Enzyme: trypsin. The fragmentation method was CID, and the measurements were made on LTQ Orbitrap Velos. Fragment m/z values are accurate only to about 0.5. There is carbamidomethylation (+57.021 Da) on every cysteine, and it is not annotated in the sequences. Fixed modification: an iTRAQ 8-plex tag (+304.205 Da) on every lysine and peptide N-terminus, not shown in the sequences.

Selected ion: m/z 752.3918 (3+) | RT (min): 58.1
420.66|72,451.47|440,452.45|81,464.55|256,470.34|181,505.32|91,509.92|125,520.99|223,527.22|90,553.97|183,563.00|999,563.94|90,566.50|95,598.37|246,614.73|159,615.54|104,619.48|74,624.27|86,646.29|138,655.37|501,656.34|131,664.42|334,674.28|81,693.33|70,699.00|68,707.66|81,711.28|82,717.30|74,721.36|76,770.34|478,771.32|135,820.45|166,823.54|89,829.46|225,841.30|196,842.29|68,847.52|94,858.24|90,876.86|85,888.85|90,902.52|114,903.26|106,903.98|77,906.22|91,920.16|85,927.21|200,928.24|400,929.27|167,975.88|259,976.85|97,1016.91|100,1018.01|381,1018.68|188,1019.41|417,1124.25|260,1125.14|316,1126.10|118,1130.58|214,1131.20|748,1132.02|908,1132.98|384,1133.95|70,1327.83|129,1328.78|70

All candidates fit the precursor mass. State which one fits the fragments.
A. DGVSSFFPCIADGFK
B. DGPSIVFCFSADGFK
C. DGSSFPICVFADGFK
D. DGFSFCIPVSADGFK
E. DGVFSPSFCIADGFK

Answer: D

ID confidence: firm, 99%
Fragment annotation: 451.47 (y1) | 452.45 (y1 13C) | 563.00 (y8^2) | 566.50 (b7^2) | 598.37 (y2) | 614.73 (b8^2) | 619.48 (y9^2) | 624.27 (b3) | 655.37 (y3) | 656.34 (y3 13C) | 664.42 (b9^2) | 693.33 (b4-H2O) | 707.66 (b10^2) | 711.28 (b4) | 770.34 (y4) | 771.32 (y4 13C) | 820.45 (b13-H2O^2) | 829.46 (b13^2) | 841.30 (y5) | 842.29 (y5 13C) | 858.24 (b5) | 903.26 (b14^2) | 928.24 (y6) | 929.27 (y6 13C)